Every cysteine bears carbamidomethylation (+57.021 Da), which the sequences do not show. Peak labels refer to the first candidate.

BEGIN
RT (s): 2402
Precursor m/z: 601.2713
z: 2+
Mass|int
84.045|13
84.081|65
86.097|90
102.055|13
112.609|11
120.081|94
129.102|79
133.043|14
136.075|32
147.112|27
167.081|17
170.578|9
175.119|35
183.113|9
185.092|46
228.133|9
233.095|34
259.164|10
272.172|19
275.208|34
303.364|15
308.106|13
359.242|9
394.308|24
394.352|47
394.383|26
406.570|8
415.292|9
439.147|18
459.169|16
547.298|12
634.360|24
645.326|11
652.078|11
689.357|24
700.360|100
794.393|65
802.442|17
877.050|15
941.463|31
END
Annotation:
| m/z | ion |
|---|---|
| 84.045 | immonium E-H2O |
| 84.081 | immonium K-NH3 |
| 86.097 | immonium L/I |
| 102.055 | a1 |
| 120.081 | immonium F |
| 129.102 | y1-H2O |
| 133.043 | immonium C(cam) |
| 147.112 | y1 |
| 233.095 | a2 |
| 275.208 | y2 |
| 439.147 | internal MFC |
| 634.360 | y5 |
| 794.393 | y6 |
| 941.463 | y7 |
Sequence: EMFCMIDKK
ID confidence: 0.99
Modifications: only the fixed ones
Molecular formula: C51H84N12O15S3
Mass error: -5.1 ppm
Share of listed intensity explained: 52%
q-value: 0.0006
Organism: Schistosoma mansoni
Neutral mass: 1200.528 Da
Stretches of unproven order: E1-M2, M5-D7

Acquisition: Species sampled: Schistosoma mansoni. Sample conditions: material: esophageal fragment of adult worm; time: adult, 45 days after mouse infection. The protease here was trypsin. The instrument was Q Exactive HF.